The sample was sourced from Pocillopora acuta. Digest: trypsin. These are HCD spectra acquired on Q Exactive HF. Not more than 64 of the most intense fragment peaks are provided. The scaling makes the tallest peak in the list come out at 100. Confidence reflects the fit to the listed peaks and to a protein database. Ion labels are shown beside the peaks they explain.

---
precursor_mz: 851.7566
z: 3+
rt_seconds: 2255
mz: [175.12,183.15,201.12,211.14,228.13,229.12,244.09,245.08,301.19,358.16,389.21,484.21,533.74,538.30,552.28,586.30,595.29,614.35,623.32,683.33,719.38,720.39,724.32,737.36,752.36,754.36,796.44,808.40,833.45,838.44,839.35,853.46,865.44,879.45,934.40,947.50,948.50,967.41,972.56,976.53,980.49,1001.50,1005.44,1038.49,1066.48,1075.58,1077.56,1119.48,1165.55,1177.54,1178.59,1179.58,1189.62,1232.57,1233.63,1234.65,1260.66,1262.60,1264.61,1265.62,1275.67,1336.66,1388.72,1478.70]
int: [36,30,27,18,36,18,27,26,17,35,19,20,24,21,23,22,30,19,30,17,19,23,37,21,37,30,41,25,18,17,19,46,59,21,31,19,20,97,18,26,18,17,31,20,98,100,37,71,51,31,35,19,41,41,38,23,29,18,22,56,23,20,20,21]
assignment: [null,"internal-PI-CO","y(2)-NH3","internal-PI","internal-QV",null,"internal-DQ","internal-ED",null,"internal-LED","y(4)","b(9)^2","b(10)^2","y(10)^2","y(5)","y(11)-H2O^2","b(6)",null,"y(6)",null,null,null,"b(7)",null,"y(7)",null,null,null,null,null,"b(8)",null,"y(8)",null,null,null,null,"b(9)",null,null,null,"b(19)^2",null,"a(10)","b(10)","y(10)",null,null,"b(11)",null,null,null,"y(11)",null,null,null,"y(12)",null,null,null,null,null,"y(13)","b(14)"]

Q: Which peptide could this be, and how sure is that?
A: HEGGTLEDQVVQANPILEAYGNAK (confidence 0.99)

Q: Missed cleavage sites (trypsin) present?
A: There are none.

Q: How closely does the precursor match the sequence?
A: The m/z should be 851.7575 in theory, so the error is -1.1 ppm.

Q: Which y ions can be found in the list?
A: y4, y5, y6, y7, y8, y10, y11, y12 and y13.

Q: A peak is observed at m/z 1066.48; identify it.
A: At m/z 1066.48 the ion is b(10), which denotes the first 10 residues (HEGGTLEDQV), charge 1+.